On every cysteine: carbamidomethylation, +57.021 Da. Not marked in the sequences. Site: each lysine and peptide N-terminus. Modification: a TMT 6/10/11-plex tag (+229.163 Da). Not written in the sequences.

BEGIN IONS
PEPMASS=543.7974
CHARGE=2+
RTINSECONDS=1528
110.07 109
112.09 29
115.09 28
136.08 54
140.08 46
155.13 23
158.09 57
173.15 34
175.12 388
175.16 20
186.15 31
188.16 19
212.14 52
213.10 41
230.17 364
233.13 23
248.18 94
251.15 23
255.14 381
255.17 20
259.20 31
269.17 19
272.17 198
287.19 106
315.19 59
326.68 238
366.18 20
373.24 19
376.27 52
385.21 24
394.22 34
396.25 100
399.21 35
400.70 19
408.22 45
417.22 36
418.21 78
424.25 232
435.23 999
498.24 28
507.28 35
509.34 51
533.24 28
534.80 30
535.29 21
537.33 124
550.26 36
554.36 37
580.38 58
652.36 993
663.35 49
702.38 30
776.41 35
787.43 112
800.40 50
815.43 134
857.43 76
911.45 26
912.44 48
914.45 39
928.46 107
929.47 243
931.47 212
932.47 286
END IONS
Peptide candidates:
* GHLDYPR [secure, 99%]
PTMs: only the fixed ones; Formula: C46[13C]4H76N13[15N]O13; Precursor mass error: -1.7 ppm; Matched intensity: 73%; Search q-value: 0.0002; Measured neutral mass: 1085.580 Da; Stretches of unproven order: none
Labelled peaks: y(1) 175.12 | y(2) 272.17 | y(3) 435.23 | y(4) 550.26 | y(5) 663.35 | y(6) 800.40 | y(6)^2+ 400.70 | b(1) 287.19 | b(2) 424.25 | b(3) 537.33 | b(4) 652.36 | b(4)^2+ 326.68 | b(5) 815.43 | b(5)^2+ 408.22 | y(1)-17 158.09 | y(2)-17 255.14 | y(3)-18 417.22 | y(3)-17 418.21 | y(4)-17 533.24 | b(5)-18^2+ 399.21 | a(1) 259.20 | a(2) 396.25 | a(3) 509.34 | a(5) 787.43 | precursor-18^2+ 534.80 | precursor-17^2+ 535.29 | internal HL 251.15 | internal HLD 366.18 | H immonium 110.07 | R-17 immonium 112.09 | Y immonium 136.08 | whole tag 230.17

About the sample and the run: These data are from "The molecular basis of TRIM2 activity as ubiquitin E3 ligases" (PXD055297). Species in the dataset: Homo sapiens and Mus musculus. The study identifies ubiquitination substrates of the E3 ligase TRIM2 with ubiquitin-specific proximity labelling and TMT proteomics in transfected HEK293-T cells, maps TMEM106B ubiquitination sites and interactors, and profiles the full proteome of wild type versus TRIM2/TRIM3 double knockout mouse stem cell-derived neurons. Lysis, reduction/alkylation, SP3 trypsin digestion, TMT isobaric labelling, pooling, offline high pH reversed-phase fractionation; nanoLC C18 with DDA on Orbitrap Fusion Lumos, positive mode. The protease used was trypsin. MS2 fragmentation method: HCD.